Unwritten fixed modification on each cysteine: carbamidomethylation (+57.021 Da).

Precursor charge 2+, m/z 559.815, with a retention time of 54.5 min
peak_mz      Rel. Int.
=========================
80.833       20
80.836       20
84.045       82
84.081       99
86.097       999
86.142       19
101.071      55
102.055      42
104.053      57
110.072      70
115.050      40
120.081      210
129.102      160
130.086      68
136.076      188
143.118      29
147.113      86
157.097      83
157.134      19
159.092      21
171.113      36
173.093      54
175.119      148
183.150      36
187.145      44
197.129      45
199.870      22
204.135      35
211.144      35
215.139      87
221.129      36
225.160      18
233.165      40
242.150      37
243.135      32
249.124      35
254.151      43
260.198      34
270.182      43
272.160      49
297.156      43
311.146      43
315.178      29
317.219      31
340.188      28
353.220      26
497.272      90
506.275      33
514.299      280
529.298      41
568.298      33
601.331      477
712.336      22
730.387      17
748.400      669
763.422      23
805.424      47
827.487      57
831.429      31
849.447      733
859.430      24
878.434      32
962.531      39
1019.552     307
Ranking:
1. VGLTFSPLER: 0.99
Mods: none
Formula: C51H83N13O15
Calculated mass: 1117.6132 Da
Intensity explained: 77%
Bonds covered: 7 of 9
Measured neutral mass: 1117.615 Da
Termini: one end was not made by the enzyme
Order not shown by the fragments: P7-E9
Peak identities: 84.045 immonium E-H2O; 86.097 immonium L/I; 102.055 immonium E; 120.081 immonium F; 129.102 a2; 143.118 int GL-CO; 157.097 b2; 171.113 int GL; 175.119 y1; 183.150 int PL-CO; 187.145 int LT-CO; 197.129 int LT-H2O; 211.144 int PL; 215.139 int LT; 221.129 int TF-CO; 243.135 int LE; 249.124 int TF; 254.151 int GLT-H2O; 270.182 b3; 272.160 int GLT; 340.188 int PLE; 353.220 b4-H2O; 497.272 y4-NH3; 514.299 y4; 601.331 y5; 730.387 y6-H2O; 748.400 y6; 831.429 y7-H2O; 849.447 y7; 962.531 y8; 1019.552 y9

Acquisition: The sample: organism: Treponema phagedenis; material: cell pellet. Proteolysis was carried out with trypsin. These spectra were measured on Q Exactive.